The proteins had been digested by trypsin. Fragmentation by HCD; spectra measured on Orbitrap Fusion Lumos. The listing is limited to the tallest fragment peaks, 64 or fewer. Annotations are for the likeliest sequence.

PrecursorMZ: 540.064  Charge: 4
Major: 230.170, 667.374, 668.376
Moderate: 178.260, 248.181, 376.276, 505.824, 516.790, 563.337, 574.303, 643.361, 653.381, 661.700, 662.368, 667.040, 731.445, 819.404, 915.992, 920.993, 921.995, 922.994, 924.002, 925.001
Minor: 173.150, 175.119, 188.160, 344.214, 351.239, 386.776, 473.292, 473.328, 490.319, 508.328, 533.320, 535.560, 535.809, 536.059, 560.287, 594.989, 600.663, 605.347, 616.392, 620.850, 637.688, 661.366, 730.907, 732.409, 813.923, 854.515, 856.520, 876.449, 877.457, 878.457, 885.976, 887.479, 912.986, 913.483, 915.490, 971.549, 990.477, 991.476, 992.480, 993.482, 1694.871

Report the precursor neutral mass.
2156.227 Da, where the mass equals 4 times (m/z − 1.00728).

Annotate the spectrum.
| m/z | ion |
|---|---|
| 230.170 | intact tag |
| 344.214 | b1 |
| 376.276 | y1 |
| 473.292 | y2-NH3 |
| 490.319 | y2 |
| 505.824 | y4²⁺ |
| 516.790 | b5²⁺ |
| 533.320 | y7³⁺ |
| 535.560 | prec-H2O⁴⁺ |
| 535.809 | prec-NH3⁴⁺ |
| 536.059 | prec-NH3⁴⁺ iso1 |
| 560.287 | b3 |
| 563.337 | y5²⁺ |
| 574.303 | b6²⁺ |
| 605.347 | y9³⁺ |
| 620.850 | y6²⁺ |
| 653.381 | y3 |

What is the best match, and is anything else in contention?
[TMT6plex]-NSEK[TMT6plex]DDK[TMT6plex]YNK[TMT6plex]
P(correct): 99%
Runners-up: -

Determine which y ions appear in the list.
y1, y2, y3, y4, y5, y6, y7 and y9.

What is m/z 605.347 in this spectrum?
m/z: 605.347 | Ion: y9³⁺ | Description: the last 9 residues (SEKDDKYNK), charge 3+

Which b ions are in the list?
b1, b3, b5 and b6.